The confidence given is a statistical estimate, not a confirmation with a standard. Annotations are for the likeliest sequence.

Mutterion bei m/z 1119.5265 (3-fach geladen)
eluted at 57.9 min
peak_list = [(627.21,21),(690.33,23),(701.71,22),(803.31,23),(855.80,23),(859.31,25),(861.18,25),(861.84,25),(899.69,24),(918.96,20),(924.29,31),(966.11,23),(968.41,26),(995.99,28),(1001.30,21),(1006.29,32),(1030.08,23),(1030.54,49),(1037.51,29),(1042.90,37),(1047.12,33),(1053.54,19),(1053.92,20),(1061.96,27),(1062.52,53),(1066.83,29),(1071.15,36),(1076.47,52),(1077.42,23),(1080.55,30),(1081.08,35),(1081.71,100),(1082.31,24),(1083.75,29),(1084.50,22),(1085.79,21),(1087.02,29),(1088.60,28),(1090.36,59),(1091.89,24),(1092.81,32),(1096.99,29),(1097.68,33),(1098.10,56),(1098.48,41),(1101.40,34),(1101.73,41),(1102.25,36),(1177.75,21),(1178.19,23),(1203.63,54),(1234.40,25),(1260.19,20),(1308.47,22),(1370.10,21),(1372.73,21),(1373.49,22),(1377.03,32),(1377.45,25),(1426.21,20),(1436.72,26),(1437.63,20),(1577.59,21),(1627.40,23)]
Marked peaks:
* 1062.52 = y9
* 861.18 = y15^2
* 1177.75 = y21^2
* 1234.40 = y22^2 +L
* 995.99 = y26^3
* 1377.45 = b12
* 1097.68 = b20^2
* 1084.50 = b10-18
* 1088.60 = b20-18^2
* 1436.72 = y25^2 or a13
Sequences that fit:
- VSNALEEFLVDC[+57.0215]SGDDNAEKTPETAFQNKK - 0.90
Calculated mass: 3355.5514 Da
Error: +1.9 ppm
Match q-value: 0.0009
Stretches of unproven order: V1-A4, L5-F8, V10-C12, S13-D15, D16-K20, P22-K30

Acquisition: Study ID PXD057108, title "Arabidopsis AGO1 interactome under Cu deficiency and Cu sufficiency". Sample origin: Arabidopsis thaliana. Sample conditions: strain: Col-0; material: seedlings; time: 12 days growth; extract: Strep-Tactin affinity purification of TST-AGO1 complexes. The peptides come from proteins digested with trypsin. The peptide ions were fragmented by CID; the mass spectrometer was Orbitrap Fusion. Fragment tolerance: 0.5 m/z.